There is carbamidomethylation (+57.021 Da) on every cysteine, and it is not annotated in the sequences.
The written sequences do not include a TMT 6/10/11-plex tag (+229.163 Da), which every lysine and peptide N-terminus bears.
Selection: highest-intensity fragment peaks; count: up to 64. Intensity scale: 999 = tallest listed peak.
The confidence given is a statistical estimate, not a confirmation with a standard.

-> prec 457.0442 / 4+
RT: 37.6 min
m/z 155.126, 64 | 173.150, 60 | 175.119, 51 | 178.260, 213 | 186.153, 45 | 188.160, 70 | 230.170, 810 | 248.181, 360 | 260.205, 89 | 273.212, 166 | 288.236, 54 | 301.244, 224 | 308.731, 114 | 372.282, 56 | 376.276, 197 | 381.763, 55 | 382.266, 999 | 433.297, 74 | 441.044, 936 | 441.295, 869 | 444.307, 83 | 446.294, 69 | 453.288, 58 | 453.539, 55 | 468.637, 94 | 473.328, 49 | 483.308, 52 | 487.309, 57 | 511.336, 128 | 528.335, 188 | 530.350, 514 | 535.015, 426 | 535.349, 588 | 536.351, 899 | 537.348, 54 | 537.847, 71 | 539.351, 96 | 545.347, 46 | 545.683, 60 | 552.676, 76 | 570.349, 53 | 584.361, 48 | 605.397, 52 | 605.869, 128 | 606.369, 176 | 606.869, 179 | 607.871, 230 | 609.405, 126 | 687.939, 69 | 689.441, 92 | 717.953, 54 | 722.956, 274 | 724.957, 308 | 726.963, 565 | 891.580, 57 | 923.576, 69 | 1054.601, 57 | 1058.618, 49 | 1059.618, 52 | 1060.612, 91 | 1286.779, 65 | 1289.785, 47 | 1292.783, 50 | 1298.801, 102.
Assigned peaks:
precursor-CH4SO 4+	441.044
precursor-CH4SO 4+ M+1	441.295
whole tag	230.170
y3	530.350
y1	376.276
y4 2+	444.307
y2	433.297
b6-H2O 2+	687.939
Candidate: GKFM[Oxidation]KPGK, probability 0.90
Theoretical neutral mass: 1824.1467 Da | Mass error: +0.6 ppm | Share of listed intensity explained: 29% | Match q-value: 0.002 | Residues whose order the peaks leave open: G1-M4

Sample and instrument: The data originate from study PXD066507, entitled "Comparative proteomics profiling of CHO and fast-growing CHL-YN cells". Species of origin: Cricetulus griseus. The sample: tmt channels: CHO-K1-IgG cells, CHL-YN-IgG cells, lung tissue (triplicates); fraction: 23. The peptides result from digestion with trypsin. Fragmentation: HCD; instrument: Orbitrap Fusion Lumos.